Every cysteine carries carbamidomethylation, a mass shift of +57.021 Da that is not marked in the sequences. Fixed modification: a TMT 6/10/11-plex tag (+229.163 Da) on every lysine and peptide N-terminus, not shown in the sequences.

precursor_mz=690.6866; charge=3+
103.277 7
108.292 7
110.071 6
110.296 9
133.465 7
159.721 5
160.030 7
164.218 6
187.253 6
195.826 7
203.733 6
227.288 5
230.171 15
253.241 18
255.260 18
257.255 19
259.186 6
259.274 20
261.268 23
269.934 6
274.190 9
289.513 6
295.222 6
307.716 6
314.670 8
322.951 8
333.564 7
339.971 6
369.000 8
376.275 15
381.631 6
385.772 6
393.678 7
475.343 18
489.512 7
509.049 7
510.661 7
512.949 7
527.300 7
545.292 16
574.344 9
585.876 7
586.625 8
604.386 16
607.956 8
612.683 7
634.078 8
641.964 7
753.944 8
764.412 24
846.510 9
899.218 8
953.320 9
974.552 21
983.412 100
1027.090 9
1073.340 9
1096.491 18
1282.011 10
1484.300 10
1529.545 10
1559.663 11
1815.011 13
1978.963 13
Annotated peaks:
376.275,y1 +K
475.343,y2 +V
604.386,y3 +E
764.412,y4 +C
974.552,y6 +PL
545.292,b2 +WE
983.412,b5 +YCD
1096.491,b6 +I
230.171,intact tag
Candidate sequences:
* WEYCDIPLCEVK	0.99
Molecular formula: C88[13C]8H146N18[15N]2O26S2
Error: +0.6 ppm
Matched intensity: 34%
Bonds covered: 7 of 11
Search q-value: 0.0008

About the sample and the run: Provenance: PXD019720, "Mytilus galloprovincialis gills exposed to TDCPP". The sample was prepared from Mytilus galloprovincialis. Recorded for this sample: run type: fraction series; material: gills; mixed conditions: control, solvent control (acetone) and TDCPP 10 µg/L at 7 and 28 days; extract: high pH reversed-phase peptide fraction; fraction: fraction 4. Cleavage enzyme: trypsin. These spectra were measured on LTQ Orbitrap Elite.